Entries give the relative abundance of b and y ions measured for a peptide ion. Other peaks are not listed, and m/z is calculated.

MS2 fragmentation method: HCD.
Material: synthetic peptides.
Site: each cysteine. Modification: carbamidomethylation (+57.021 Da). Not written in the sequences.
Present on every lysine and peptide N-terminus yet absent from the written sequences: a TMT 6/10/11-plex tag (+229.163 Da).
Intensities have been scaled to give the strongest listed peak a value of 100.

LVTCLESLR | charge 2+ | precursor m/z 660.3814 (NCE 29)
175.1190 67 y(1)
343.2543 78 b(1)
375.2350 62 y(3)
442.3227 51 b(2)
543.3704 11 b(3)
703.4010 29 b(4)
777.3923 10 y(6)
816.4851 28 b(5)
878.4400 62 y(7)
945.5276 97 b(6)
977.5084 100 y(8)
1032.5597 44 b(7)
1145.6438 28 b(8)

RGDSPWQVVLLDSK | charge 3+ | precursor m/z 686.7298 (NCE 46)
193.6393 1 b(1)++
222.1500 2 b(2)++
279.6635 50 b(3)++
323.1795 16 b(4)++
371.7059 23 b(5)++
376.2757 24 y(1)
386.2713 10 b(1)
443.2928 2 b(2)
463.3078 86 y(2)
464.7455 30 b(6)++
528.7748 100 b(7)++
558.3197 35 b(3)
578.3347 48 y(3)
627.8433 2 b(9)++
645.3517 8 b(4)
691.4188 24 y(4)
742.4045 4 b(5)
804.5028 14 y(5)
903.5712 5 y(6)
928.4838 22 b(6)
1002.6396 1 y(7)
1056.5424 13 b(7)
1155.6108 2 b(8)

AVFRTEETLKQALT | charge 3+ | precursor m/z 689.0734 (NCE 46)
120.0655 11 y(1)
233.1496 9 y(2)
301.2073 90 b(1)
352.2263 16 b(4)++
400.2757 100 b(2)
402.7501 3 b(5)++
467.2714 27 b(6)++
531.7927 25 b(7)++
547.3442 44 b(3)
582.3165 16 b(8)++
638.8586 13 b(9)++
817.4875 7 b(10)++
881.5168 5 b(11)++
883.0065 4 y(13)++
902.5872 5 y(6)
933.5355 10 b(6)
1062.5781 10 b(7)
1163.6259 9 b(8)
1276.7098 15 b(9)